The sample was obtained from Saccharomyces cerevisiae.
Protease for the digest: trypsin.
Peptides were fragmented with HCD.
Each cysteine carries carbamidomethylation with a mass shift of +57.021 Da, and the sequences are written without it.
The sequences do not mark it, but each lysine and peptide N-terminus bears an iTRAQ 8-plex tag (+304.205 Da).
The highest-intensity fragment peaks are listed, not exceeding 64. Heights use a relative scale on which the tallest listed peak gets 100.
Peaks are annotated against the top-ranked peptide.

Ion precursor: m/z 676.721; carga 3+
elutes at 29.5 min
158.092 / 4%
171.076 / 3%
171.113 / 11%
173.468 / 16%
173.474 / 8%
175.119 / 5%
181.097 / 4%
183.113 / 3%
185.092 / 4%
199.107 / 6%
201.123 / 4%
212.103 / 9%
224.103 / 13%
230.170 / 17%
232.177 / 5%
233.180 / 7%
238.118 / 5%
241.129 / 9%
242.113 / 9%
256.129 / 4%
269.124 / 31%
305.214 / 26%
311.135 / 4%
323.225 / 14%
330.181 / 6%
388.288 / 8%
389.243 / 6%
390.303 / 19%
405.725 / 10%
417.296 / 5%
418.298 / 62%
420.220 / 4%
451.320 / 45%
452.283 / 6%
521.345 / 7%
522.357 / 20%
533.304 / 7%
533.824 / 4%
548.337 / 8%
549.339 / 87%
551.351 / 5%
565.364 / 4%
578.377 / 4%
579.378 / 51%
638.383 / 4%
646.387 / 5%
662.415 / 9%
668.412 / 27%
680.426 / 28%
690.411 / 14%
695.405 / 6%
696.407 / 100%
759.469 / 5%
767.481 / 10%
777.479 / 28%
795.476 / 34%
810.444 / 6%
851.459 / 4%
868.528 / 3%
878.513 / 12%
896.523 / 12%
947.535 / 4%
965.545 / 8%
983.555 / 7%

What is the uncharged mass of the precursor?
Evaluating 3 × (m/z − 1.00728) gives 2027.141 Da.

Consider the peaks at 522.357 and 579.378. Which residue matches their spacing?
A residue mass of 57.021, that of glycine (G), matches the observed gap of 57.021.

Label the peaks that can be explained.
[(171.113, "int(PT-CO)"), (181.097, "int(PT-H2O)"), (183.113, "int(VT-H2O)"), (185.092, "int(SP)"), (199.107, "int(PT)"), (201.123, "int(VT)"), (212.103, "int(NP)"), (224.103, "int(SPG-H2O)"), (238.118, "int(PTG-H2O)"), (242.113, "int(SPG)"), (256.129, "int(PTG)"), (269.124, "int(PGN)"), (305.214, "tag ion"), (389.243, "y5++"), (390.303, "a1"), (418.298, "b1"), (451.320, "y1"), (521.345, "a2"), (522.357, "y2"), (549.339, "b2"), (579.378, "y3"), (662.415, "y4-H2O"), (668.412, "a3"), (680.426, "y4"), (696.407, "b3"), (759.469, "y5-H2O"), (767.481, "a4"), (777.479, "y5"), (795.476, "b4"), (868.528, "a5"), (878.513, "b5-H2O"), (896.523, "b5"), (965.545, "b6-H2O"), (983.555, "b6")]

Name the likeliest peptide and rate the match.
1. LMFVTSPGNPTGAK: very strong